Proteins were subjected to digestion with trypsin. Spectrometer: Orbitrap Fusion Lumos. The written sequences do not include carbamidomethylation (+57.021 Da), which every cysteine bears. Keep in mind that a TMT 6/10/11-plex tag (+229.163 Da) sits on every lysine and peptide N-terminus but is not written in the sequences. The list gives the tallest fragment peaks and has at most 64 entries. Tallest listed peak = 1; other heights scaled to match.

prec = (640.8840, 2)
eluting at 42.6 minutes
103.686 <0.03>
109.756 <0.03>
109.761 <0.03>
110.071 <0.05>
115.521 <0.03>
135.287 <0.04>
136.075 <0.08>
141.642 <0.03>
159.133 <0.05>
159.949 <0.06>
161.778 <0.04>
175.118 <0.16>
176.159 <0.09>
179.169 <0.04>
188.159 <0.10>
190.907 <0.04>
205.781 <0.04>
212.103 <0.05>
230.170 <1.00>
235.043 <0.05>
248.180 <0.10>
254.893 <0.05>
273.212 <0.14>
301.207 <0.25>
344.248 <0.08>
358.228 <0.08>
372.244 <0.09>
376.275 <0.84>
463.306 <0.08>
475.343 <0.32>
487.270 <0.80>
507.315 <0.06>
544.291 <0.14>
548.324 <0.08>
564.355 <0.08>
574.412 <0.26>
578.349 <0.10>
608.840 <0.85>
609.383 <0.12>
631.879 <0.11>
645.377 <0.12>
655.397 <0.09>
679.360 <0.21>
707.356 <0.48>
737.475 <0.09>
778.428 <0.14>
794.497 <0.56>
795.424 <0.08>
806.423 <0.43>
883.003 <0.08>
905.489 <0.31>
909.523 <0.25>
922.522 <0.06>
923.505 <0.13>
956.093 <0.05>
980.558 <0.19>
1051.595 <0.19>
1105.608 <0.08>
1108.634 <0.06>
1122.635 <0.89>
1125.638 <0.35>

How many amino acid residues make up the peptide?
The peptide has 8 residues.

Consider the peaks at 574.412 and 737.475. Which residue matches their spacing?
Gap: 163.063 | Match: tyrosine (Y) | Residue mass: 163.063

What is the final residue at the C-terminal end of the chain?
The residue is lysine (K).

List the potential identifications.
AADGYVVK
Estimated confidence: 99%

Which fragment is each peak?
imm(Y): 136.075
whole tag: 230.170
a1: 273.212
b1: 301.207
a2: 344.248
b2: 372.244
y1: 376.275
y2: 475.343
b3: 487.270
b4: 544.291
y3: 574.412
prec-H2O++: 631.879
a5: 679.360
b5: 707.356
y4: 737.475
a6: 778.428
y5: 794.497
b6: 806.423
b7: 905.489
y6: 909.523
y7: 980.558

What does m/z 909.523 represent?
Peak at m/z 909.523, assigned y6: the last 6 residues (DGYVVK), charge 1+.

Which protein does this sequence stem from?
ATP-dependent RNA helicase (DDX1, A0ABI7X6H9), residues 261 to 268.